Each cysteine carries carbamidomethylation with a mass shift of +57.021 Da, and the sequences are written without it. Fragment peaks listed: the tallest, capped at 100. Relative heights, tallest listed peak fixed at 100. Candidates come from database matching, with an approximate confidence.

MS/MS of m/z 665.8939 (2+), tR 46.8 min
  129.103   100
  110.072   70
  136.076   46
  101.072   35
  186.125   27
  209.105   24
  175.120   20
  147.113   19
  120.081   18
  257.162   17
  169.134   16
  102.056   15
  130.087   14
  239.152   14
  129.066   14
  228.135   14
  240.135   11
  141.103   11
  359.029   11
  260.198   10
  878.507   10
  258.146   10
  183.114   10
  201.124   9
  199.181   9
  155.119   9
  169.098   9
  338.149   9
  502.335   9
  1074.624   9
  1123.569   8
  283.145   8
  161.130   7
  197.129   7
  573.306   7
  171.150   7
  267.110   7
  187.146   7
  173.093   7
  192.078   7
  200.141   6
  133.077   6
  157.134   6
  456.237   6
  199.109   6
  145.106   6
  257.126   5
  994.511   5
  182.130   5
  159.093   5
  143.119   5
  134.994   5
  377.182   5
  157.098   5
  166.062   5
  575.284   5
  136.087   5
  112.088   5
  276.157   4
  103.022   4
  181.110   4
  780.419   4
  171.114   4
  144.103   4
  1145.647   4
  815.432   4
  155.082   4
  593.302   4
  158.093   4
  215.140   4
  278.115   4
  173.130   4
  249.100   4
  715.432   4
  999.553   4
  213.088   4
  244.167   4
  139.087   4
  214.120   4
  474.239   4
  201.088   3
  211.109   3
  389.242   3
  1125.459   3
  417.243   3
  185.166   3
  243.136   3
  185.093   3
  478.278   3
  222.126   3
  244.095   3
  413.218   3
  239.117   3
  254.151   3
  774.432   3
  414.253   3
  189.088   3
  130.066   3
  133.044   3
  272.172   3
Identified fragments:
147.113  y1
389.242  y3
715.432  y6
878.507  y7
1074.624  y9
186.125  b2
257.162  b3
129.103  y1-H2O
130.087  y1-NH3
169.098  b2-NH3
239.152  b3-H2O
240.135  b3-NH3
377.182  VYN internal
474.239  PVYN internal
573.306  PVYNV internal
136.076  immonium Y
Proposed peptides: {"GKAPVYNVIE[+14.0157]VK": "tentative"}
Observed mass: 1329.773 Da

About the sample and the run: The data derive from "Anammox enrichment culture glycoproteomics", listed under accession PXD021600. The study covers Candidatus Kuenenia stuttgartensis and Candidatus Brocadia sapporoensis. Proteolysis: trypsin. Fragmentation by HCD; spectra measured on Q Exactive.